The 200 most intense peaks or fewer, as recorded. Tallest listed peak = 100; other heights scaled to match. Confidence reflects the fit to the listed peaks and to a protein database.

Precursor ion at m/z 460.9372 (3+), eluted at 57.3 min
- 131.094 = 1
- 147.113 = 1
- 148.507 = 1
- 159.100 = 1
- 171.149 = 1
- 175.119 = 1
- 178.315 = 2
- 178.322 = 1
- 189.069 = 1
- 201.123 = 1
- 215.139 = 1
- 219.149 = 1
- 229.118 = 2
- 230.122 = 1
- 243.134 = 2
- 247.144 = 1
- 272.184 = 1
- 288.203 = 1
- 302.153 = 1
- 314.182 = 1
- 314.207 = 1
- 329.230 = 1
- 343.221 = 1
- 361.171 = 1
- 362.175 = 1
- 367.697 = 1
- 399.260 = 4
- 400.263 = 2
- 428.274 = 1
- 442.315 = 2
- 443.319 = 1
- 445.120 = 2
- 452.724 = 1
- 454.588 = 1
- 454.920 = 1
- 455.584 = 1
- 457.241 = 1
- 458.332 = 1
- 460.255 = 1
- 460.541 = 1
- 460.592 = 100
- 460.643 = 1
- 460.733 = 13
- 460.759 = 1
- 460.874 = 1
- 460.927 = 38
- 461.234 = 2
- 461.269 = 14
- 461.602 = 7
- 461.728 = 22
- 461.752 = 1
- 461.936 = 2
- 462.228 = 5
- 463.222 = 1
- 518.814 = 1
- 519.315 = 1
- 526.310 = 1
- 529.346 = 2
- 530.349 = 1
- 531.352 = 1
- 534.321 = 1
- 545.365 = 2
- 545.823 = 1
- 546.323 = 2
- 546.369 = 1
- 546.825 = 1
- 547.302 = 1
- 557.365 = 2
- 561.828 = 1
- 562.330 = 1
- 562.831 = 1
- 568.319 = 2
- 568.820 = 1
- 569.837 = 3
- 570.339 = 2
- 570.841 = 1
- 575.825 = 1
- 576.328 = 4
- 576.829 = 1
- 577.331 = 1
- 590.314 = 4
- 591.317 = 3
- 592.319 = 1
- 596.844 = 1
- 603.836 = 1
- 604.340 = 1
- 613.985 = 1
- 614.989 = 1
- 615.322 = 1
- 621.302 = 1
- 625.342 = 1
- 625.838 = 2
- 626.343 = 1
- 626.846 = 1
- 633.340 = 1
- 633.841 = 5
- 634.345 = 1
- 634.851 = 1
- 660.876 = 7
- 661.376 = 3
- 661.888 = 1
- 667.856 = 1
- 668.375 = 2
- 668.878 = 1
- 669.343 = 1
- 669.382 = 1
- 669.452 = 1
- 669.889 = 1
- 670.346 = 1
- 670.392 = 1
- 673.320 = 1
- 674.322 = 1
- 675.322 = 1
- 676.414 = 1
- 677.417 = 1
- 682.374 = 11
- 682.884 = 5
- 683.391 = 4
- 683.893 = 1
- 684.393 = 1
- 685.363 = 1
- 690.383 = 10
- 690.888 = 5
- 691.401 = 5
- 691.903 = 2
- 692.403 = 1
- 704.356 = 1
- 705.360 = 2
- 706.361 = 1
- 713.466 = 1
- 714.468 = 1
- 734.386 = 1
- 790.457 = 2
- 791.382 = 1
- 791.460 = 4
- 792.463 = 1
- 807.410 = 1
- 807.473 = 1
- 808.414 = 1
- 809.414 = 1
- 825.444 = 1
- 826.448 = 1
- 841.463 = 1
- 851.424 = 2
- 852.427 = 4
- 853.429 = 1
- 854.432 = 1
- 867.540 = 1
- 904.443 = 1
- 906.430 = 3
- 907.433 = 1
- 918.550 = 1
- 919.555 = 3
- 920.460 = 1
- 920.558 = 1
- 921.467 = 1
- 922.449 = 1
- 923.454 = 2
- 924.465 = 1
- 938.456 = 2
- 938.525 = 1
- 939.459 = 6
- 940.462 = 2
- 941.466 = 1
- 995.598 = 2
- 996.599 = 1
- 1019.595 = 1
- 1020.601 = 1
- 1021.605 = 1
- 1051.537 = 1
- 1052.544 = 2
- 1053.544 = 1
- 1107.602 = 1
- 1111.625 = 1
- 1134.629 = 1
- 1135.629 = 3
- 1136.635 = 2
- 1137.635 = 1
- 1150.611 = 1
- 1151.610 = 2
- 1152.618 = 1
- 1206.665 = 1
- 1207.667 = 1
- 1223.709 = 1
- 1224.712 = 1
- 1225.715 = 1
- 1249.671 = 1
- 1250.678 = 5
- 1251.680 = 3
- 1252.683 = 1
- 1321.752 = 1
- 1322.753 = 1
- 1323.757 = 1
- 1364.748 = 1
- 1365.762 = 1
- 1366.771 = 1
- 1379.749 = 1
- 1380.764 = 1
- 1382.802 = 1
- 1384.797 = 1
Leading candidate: IEALIRGPQDIR
Certainty: 99%
Mods: none; Formula: C60H105N19O18; Calculated mass: 1379.7885 Da; Matched intensity: 8%; Bond coverage: 9 of 11
Fragment ions: 1250.68: y11-NH3, 569.84: y10(2+), 1251.68: y11-NH3+i, 995.60: c9, 570.34: y10(2+)+i, 243.13: b2, 557.37: c5, 713.47: c6, 561.83: z10(2+), 1223.71: c11, 825.44: z7, 996.60: c9+i, 562.33: z10(2+)+i, 1224.71: c11+i, 1252.68: y11-NH3+2i, 826.45: z7+H, 714.47: c6+i, 570.84: y10(2+)+2i, 547.30: b10(2+), 526.31: z9(2+), 867.54: c8, 215.14: a2, 288.20: y2, 685.36: y6, 562.83: z10(2+)+2i, 159.10: z1, 534.32: y9(2+), 841.46: y7, 1225.72: c11+2i, 938.53: z8, 272.18: z2, 175.12: y1

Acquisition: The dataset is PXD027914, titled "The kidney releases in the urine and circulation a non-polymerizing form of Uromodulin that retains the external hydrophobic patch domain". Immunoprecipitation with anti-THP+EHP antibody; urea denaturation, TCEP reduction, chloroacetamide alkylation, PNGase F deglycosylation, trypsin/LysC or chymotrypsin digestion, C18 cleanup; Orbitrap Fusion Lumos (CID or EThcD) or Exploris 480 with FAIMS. Conditions of this sample: organism: Homo sapiens; method: Orbitrap Fusion Lumos, trypsin digest, EThcD. Proteins were proteolysed with trypsin. These are EThcD spectra.